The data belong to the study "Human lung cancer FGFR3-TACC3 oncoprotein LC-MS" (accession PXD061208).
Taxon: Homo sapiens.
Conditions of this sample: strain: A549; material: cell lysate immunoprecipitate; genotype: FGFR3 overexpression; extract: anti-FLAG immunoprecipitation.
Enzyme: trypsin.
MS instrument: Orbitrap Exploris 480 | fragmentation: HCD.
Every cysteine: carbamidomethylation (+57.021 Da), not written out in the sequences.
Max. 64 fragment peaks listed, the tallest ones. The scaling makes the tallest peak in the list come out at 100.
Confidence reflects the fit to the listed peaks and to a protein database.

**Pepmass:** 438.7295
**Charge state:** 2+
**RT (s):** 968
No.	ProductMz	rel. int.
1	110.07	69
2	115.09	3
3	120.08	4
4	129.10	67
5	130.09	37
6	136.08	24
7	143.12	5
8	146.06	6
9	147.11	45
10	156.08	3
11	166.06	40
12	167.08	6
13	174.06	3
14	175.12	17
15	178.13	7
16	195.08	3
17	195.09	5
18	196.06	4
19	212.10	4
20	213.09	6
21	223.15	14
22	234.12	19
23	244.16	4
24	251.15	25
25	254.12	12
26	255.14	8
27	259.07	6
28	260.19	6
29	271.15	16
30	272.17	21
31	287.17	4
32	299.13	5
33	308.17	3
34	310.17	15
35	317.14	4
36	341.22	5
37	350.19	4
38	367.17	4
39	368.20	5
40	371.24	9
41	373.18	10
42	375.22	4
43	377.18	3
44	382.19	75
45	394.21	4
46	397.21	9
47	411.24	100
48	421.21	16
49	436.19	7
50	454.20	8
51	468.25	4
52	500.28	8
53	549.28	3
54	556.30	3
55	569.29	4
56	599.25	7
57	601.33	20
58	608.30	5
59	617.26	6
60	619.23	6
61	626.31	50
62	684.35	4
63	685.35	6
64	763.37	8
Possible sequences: {"IHGTASYK": "very strong"}
Mods: none
Precursor mass error: -6.5 ppm
Protein's organism: Homo sapiens
Neutral mass: 875.444 Da
Specificity: one end was not made by the enzyme
Assigned peaks: 147.11 y(1) | 310.17 y(2) | 397.21 y(3) | 468.25 y(4) | 569.29 y(5) | 626.31 y(6) | 763.37 y(7) | 382.19 y(7)++ | 251.15 b(2) | 308.17 b(3) | 129.10 y(1)-H2O | 130.09 y(1)-NH3 | 608.30 y(6)-H2O | 373.18 y(7)-H2O++ | 549.28 b(6)-H2O | 223.15 a(2) | 195.09 int HG | 317.14 int GTAS | 367.17 int HGTA | 110.07 imm H | 136.08 imm Y